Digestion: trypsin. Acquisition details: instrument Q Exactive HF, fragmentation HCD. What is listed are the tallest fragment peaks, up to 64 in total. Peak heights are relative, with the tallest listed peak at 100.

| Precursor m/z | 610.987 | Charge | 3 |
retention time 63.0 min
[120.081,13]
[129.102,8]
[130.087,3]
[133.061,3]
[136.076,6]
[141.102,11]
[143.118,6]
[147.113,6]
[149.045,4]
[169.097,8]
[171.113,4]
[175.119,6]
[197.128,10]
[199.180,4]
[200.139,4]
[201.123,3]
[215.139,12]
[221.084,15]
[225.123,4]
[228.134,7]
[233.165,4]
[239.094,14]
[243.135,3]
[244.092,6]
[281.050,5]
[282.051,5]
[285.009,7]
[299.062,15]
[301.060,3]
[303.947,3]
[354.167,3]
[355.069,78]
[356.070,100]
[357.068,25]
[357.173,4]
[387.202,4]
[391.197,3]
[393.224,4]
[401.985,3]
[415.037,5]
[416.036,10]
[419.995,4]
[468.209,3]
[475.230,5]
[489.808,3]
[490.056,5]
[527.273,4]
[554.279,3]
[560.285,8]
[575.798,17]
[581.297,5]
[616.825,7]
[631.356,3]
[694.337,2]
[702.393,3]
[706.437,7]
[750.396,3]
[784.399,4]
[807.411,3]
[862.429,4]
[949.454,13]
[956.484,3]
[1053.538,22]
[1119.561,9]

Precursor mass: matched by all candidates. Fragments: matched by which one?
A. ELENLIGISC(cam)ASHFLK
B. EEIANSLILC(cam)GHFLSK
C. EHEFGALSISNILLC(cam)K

A: ELENLIGISC(cam)ASHFLK. The matched b and y ions number 10 for A, 2 for B and 1 for C.

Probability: 99%
Matched peaks: [(120.081, "Imm-F"), (129.102, "y1-H2O"), (130.087, "y1-NH3"), (147.113, "y1"), (215.139, "a2"), (225.123, "b2-H2O"), (243.135, "b2"), (354.167, "b3-H2O"), (468.209, "b4-H2O"), (475.230, "y8++"), (560.285, "y10++"), (581.297, "b5-H2O"), (616.825, "y11++"), (631.356, "y5"), (702.393, "y6"), (862.429, "y7"), (949.454, "y8"), (1119.561, "y10")]